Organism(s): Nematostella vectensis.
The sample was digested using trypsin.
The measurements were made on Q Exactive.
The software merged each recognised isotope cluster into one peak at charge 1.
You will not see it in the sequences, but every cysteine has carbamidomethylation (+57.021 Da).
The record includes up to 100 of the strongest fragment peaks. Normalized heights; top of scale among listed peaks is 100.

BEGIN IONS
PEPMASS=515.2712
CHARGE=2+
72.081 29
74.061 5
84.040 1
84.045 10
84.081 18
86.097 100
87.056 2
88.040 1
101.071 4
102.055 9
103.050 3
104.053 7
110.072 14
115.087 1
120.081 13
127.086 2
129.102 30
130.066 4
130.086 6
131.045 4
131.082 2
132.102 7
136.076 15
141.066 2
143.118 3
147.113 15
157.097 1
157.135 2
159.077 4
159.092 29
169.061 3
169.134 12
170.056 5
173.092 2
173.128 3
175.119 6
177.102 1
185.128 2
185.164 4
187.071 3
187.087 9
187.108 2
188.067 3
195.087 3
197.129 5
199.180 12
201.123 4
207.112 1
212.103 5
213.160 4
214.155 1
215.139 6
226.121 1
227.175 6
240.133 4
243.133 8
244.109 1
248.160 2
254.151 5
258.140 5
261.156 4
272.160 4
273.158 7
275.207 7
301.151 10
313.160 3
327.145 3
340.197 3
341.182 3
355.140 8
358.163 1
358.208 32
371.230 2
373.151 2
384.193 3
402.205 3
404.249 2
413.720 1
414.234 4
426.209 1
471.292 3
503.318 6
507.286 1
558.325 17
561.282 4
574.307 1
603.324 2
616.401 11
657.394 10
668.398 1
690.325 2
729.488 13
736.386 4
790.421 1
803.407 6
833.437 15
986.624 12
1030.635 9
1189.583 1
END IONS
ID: EGWVSLPNK
Confidence: near certain, 99%
Could also be: none close
Formula: C47H72N12O14 | Calculated monoisotopic mass: 1028.5291 Da | Precursor error: -1.2 ppm | Explained intensity: 49% | Protein: non-specific serine/threonine protein kinase (NEMVEDRAFT_v1g135014, A7SW93) | Residues: 137-145 | Species: Nematostella vectensis | Measured neutral mass: 1028.528 Da
Peak annotations:
147.113	y1
261.156	y2
358.208	y3
471.292	y4
558.325	y5
657.394	y6
187.071	b2
373.151	b3
129.102	y1-H2O
130.086	y1-NH3
340.197	y3-H2O
341.182	y3-NH3
169.061	b2-H2O
355.140	b3-H2O
102.055	a1
159.077	a2
72.081	immonium V
84.045	immonium E-H2O
84.081	immonium K-NH3
86.097	immonium L/I
87.056	immonium N
159.092	immonium W